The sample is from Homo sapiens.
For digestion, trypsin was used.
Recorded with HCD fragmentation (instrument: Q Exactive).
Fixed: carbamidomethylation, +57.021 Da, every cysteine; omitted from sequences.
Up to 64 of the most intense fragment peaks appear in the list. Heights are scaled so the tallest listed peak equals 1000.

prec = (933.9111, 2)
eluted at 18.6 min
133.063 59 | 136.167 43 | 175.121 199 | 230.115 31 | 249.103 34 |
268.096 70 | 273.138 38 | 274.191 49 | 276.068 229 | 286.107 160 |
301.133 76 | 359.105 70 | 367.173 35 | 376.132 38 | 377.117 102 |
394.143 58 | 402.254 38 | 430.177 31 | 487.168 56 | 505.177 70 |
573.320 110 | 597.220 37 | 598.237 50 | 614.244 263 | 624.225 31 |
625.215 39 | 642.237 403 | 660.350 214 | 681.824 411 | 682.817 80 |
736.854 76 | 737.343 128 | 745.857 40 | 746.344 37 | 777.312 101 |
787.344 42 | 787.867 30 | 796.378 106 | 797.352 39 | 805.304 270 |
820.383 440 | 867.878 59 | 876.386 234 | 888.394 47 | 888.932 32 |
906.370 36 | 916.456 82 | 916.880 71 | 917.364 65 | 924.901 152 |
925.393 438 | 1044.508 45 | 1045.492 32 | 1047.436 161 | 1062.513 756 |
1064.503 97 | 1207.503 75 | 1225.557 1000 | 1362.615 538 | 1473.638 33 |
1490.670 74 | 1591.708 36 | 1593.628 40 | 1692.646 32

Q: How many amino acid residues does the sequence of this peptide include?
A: It has 15 residues.

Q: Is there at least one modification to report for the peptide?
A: No, none to report.

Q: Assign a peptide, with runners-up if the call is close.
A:
- DCTQHYELCSGNQVR: 0.99

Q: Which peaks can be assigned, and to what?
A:
y1: 175.12
internal TQ: 230.12
internal HY-28: 273.14
y2: 274.19
b2: 276.07
internal HY: 301.13
b3-18: 359.11
b3: 377.12
y3: 402.25
internal HYE: 430.18
b4-18: 487.17
b4: 505.18
y5: 573.32
a5: 614.24
b5-18: 624.23
b5-17: 625.22
b5: 642.24
y6: 660.35
y11^2: 681.82
y12-18^2: 736.85
y12-17^2: 737.34
y12^2: 745.86
a6: 777.31
y13-17^2: 787.87
y13^2: 796.38
b6: 805.30
y7: 820.38
y14-17^2: 867.88
y14^2: 876.39
p-18^2: 924.90
p-17^2: 925.39
y9-18: 1044.51
y9-17: 1045.49
b8: 1047.44
y9: 1062.51
b13: 1593.63

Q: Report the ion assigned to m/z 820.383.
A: At m/z 820.383: y7, corresponding to the last 7 residues (CSGNQVR), charge 1+.

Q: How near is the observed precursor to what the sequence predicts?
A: The expected m/z is 933.8965, making the error +15.6 ppm.

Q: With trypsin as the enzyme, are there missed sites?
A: Missed sites: 0.

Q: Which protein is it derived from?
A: Thioredoxin domain-containing protein 5 (TXNDC5, Q8NBS9), residues 246 to 260.